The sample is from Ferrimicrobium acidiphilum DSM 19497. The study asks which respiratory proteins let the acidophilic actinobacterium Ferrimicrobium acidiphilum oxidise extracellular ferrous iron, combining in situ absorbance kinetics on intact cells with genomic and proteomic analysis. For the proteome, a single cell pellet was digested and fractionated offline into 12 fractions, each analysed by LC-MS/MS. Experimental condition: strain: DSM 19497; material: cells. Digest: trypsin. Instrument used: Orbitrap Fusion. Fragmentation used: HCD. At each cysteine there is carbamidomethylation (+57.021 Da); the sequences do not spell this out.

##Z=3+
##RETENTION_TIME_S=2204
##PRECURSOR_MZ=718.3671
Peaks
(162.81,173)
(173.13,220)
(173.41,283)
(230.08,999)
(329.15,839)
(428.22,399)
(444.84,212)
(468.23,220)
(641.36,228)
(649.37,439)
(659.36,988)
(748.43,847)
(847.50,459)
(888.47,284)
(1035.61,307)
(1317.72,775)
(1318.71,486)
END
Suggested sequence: DNVVSYSAPNASTVVFQLNK
Estimated confidence: 90%
Modified residues: none | Monoisotopic mass: 2152.0800 Da | Mass error: -0.3 ppm | Matched intensity: 70% | Backbone bonds with an ion: 7 of 19 | From protein: Periplasmic oligopeptide-binding protein (oppA, A0A0D8FXN5) | Organism: Ferrimicrobium acidiphilum | Cleavage: one end was not made by the enzyme | Order not fixed by the main ion series: D1-N2, S5-A8, P9-T13, F16-K20
Peak labels: 230.08 [b2], 659.36 [y12^2], 748.43 [y6], 329.15 [b3], 1317.72 [y12], 847.50 [y7], 649.37 [y5], 428.22 [b4]